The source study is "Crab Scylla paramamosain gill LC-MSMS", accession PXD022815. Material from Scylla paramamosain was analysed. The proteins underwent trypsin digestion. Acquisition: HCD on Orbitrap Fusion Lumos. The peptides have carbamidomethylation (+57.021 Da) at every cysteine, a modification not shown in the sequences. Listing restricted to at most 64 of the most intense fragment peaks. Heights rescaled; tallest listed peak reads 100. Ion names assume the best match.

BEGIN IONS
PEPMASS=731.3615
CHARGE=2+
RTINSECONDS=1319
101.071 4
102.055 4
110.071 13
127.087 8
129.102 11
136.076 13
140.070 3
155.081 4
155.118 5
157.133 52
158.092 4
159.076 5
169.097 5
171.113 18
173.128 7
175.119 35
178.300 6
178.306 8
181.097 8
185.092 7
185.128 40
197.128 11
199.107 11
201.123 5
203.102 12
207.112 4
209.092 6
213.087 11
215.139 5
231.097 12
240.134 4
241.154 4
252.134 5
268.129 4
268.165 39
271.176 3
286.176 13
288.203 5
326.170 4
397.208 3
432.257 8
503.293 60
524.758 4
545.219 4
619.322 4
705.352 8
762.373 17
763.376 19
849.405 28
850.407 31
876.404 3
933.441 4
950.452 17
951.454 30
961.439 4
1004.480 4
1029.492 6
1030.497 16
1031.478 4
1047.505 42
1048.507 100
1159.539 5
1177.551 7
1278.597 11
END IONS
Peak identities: [(102.055, "Imm-E"), (157.133, "a2"), (158.092, "y1-NH3"), (171.113, "PT-CO internal"), (173.128, "SI-CO internal"), (175.119, "y1"), (181.097, "PT-H2O internal"), (185.128, "b2"), (197.128, "LT-H2O internal"), (199.107, "PT internal"), (201.123, "SI internal"), (203.102, "TE-CO internal"), (213.087, "TE-H2O internal"), (215.139, "LT internal"), (231.097, "TE internal"), (268.165, "b3-H2O"), (271.176, "y2-NH3"), (286.176, "b3"), (288.203, "y2"), (397.208, "b4-H2O"), (432.257, "y4"), (503.293, "y5"), (545.219, "PTSGSD internal"), (705.352, "y7"), (762.373, "y8"), (849.405, "y9"), (950.452, "y10"), (1029.492, "y11-H2O"), (1047.505, "y11")]
Leading candidate: ALTEPTSGSDAGSIR
ID confidence: firm, 99%
Modifications: none; Theoretical neutral mass: 1460.7107 Da; Backbone bonds with an ion: 11 of 14; Protein's organism: Scylla paramamosain; Observed mass: 1460.708 Da